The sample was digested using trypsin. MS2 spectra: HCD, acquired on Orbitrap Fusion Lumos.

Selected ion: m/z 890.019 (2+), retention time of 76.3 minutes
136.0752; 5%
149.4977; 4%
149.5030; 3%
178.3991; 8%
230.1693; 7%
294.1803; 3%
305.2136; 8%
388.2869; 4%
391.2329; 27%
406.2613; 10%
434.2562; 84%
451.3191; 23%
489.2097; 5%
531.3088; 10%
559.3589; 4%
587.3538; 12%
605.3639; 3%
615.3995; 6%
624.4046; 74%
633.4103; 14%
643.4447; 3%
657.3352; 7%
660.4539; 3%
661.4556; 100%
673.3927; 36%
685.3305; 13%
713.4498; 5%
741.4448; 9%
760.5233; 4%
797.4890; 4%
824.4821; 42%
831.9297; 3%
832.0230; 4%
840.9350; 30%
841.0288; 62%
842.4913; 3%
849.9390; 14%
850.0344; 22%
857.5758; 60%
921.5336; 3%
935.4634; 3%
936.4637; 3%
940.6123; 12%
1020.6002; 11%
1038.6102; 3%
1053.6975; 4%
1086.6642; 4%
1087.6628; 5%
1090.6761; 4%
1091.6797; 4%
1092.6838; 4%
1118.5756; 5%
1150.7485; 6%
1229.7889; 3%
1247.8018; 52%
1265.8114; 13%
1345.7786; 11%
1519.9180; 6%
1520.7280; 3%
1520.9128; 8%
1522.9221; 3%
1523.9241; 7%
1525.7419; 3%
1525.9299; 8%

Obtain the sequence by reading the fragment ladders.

The precursor appears at m/z 890.019 with charge 2+; its neutral mass is 1778.023 Da.

Stepping through the y ions from the C-terminus, beginning from water plus a proton (19.018):
y1 451.3191: +432.3013 = K(+304.21)
y3 661.4556: +210.1365 = a gap that may be L/I + P (this step gives no order)
y4 760.5233: +99.0677 = V
y5 857.5758: +97.0525 = P
y(n) 1345.7786: +488.2028 = a gap (residues unknown)
Mass difference, last y ion to MH+: 433.25 = E with the terminal +304.21

b ladder from the N-terminus, baseline proton = 1.007:
b1 434.2562: +433.2489 = E with the terminal +304.21
b2 531.3088: +97.0526 = P
b4 741.4448: +210.1360 = a gap that may be L/I + P (this step gives no order)
b(n) 1118.5756: +377.1308 = a gap (residues unknown)
From the last b ion to the whole peptide (MH+ - H2O): 642.44 = a gap (residues unknown)

Given the precursor mass, the b ion at 741.4448 and the y ion at 857.5758 break bonds that are 181.02 apart: T(+79.97)

The steps fix (tmtpro)-EP[210.1360]T(ph)PV[210.1365]K(tmtpro), where a mass stands for residues that they leave open.

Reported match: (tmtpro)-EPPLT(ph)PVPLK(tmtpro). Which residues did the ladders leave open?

- PL: calculated 210.137, observed 210.1360
- PL: calculated 210.137, observed 210.1365
Its calculated mass is 1778.024 Da, and the precursor gives 1778.023.

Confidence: high
What each peak is: 294.1803 = int. PVP; 305.2136 = tag ion; 406.2613 = a1; 434.2562 = b1; 451.3191 = y1; 489.2097 = int. PPLT(ph); 531.3088 = b2; 624.4046 = y9-H3PO4^2+; 643.4447 = y3-H2O; 661.4556 = y3; 673.3927 = y9^2+; 685.3305 = int. PPLT(ph)PV; 713.4498 = a4; 741.4448 = b4; 760.5233 = y4; 824.4821 = b5-H3PO4; 841.0288 = p-H3PO4^2+; 857.5758 = y5; 921.5336 = b6-H3PO4; 940.6123 = y6-H3PO4; 1020.6002 = b7-H3PO4; 1053.6975 = y7-H3PO4; 1118.5756 = b7; 1150.7485 = y8-H3PO4; 1247.8018 = y9-H3PO4; 1345.7786 = y9